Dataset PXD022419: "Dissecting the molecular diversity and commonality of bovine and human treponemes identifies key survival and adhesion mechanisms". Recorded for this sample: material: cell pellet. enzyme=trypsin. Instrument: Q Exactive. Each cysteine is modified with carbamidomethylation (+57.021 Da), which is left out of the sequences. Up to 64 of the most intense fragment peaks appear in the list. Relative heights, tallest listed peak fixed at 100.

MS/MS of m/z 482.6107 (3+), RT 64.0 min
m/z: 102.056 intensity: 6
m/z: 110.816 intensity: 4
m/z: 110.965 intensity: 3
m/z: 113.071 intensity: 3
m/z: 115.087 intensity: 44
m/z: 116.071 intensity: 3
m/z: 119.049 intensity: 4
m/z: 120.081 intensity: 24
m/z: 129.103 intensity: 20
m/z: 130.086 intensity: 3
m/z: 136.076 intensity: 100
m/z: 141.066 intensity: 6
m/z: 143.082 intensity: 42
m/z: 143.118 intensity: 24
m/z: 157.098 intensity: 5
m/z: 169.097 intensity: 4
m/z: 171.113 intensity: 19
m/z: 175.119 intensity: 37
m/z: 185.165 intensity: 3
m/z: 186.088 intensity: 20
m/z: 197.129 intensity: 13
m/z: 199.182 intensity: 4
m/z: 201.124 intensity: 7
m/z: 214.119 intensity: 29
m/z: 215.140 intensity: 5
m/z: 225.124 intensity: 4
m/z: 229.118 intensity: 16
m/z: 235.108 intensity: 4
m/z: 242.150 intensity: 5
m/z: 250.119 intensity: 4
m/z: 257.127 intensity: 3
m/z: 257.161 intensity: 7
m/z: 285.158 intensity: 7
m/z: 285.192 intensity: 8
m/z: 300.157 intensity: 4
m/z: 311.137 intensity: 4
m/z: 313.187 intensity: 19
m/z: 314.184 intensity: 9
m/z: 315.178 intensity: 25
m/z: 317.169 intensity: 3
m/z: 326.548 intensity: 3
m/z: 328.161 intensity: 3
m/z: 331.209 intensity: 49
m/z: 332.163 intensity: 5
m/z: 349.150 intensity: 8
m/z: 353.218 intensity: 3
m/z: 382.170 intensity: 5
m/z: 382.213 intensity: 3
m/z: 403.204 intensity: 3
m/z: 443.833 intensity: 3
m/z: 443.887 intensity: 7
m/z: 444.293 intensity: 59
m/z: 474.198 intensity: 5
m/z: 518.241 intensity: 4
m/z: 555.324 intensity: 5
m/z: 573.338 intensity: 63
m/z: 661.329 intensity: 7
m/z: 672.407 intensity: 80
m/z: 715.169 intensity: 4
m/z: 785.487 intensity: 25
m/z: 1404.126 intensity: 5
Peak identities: [(102.06, "imm E"), (115.09, "a2"), (129.10, "int. GV-CO"), (136.08, "imm Y"), (143.08, "b2"), (143.12, "int. AV-CO"), (157.10, "int. GV"), (171.11, "int. AV"), (175.12, "y1"), (186.09, "int. AN"), (201.12, "int. VE-CO"), (214.12, "b3"), (229.12, "int. VE"), (242.15, "int. AAV"), (257.16, "y2-NH3"), (285.16, "int. VAN"), (285.19, "a4"), (300.16, "int. ELG"), (313.19, "b4"), (314.18, "y3-NH3"), (331.21, "y3"), (349.15, "int. ANY"), (444.29, "y4"), (555.32, "y5-H2O"), (573.34, "y5"), (661.33, "b7"), (672.41, "y6"), (785.49, "y7")]
Assignment: AAAVANYLVELGVR (99%)
Modified residues: none; Molecular formula: C65H108N18O19; Theoretical neutral mass: 1444.8038 Da; Matched intensity: 80%; Cleavages seen: 9 of 13; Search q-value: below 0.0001; Residues the ladder does not order: A5-Y7, G12-V13